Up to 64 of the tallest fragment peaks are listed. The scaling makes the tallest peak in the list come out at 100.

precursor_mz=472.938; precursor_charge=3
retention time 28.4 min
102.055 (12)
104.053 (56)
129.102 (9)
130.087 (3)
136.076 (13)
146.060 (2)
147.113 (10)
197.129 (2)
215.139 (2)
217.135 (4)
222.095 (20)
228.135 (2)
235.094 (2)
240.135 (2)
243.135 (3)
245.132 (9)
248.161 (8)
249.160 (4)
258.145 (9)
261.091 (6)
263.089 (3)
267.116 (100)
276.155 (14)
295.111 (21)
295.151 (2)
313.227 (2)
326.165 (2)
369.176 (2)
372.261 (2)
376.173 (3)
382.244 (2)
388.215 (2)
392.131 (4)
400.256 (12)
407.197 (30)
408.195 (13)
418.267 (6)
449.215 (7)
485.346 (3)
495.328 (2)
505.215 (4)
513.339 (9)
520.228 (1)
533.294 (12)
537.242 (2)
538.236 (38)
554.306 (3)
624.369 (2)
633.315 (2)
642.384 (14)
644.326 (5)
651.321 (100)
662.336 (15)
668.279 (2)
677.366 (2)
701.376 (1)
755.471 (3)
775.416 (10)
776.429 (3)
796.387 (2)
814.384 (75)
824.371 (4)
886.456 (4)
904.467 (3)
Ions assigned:
147.11 y1
248.16 y2
418.27 y4
533.29 y5
662.34 y6
775.42 y7
388.22 y7++
904.47 y8
400.26 b4
513.34 b5
642.38 b6
755.47 b7
129.10 y1-H2O
130.09 y1-NH3
258.15 y5-H2O++
644.33 y6-H2O
886.46 y8-H2O
382.24 b4-H2O
495.33 b5-H2O
624.37 b6-H2O
372.26 a4
485.35 a5
102.06 imm. E
Ranked matches:
1. KASILELEDGITK, very high
Modified residues: none | Formula: C62H109N15O22 | Monoisotopic mass: 1415.7872 Da | Intensity explained: 21% | Cleavages seen: 8 of 12 | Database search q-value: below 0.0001 | Protein: Imidazolonepropionase (Celly_0854, F0RCZ9) | Position in protein: 129-141 | Organism: Cellulophaga lytica | Residues whose order the peaks leave open: K1-I4, G10-I11
Probable second peptide in the scan: MYLMMEK (2+), giving y2 276.16, b2 295.11, y3 407.20, b3 408.20, y4 538.24, y5 651.32, y6 814.38

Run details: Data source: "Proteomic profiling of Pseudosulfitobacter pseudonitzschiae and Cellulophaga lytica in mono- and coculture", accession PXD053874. Organisms in this study: Cellulophaga lytica and Pseudosulfitobacter pseudonitzschiae. The protease here was trypsin. Instrument used: Orbitrap Exploris 480. Fragmentation used: HCD.